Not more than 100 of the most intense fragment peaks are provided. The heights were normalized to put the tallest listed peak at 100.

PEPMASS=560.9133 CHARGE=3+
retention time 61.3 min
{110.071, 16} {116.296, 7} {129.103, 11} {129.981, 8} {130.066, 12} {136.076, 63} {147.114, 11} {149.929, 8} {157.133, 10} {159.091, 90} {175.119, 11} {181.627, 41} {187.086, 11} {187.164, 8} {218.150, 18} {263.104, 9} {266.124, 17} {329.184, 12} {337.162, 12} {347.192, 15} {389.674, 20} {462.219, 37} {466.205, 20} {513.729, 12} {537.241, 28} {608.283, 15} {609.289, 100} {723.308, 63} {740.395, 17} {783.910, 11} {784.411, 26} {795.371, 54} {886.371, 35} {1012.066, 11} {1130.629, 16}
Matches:
#1 AGHAEAADYWFDEAK 99%
Modifications: none | Elemental formula: C76H101N19O25 | Monoisotopic mass: 1679.7216 Da | Error: -2.1 ppm | Backbone bonds with an ion: 12 of 14 | Observed mass: 1679.718 Da | Stretches of unproven order: A1-H3
Peak annotations: 609.29 = y5 | 159.09 = imm. W | 136.08 = imm. Y | 723.31 = b8 | 795.37 = y6 | 462.22 = y4 | 886.37 = b9 | 537.24 = b6 | 466.21 = b5 | 389.67 = y6-NH3 2+ | 218.15 = y2 | 266.12 = b3 | 110.07 = imm. H | 608.28 = b7 | 347.19 = y3 | 329.18 = y3-H2O | 337.16 = b4 | 147.11 = y1 | 129.10 = y1-H2O | 263.10 = int. FD

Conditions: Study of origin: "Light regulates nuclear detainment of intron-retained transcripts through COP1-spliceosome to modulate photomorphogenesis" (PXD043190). Sample from Arabidopsis thaliana. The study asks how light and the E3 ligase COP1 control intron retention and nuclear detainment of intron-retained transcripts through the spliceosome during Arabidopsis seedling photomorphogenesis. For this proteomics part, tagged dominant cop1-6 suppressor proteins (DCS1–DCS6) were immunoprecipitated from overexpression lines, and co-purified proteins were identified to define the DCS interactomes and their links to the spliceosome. Sample conditions: genotype: DCS3 overexpression (HA tag); treatment: immunoprecipitation bait DCS3 (HA tag). The peptides result from digestion with trypsin. The fragmentation method was HCD, and the measurements were made on Orbitrap Fusion.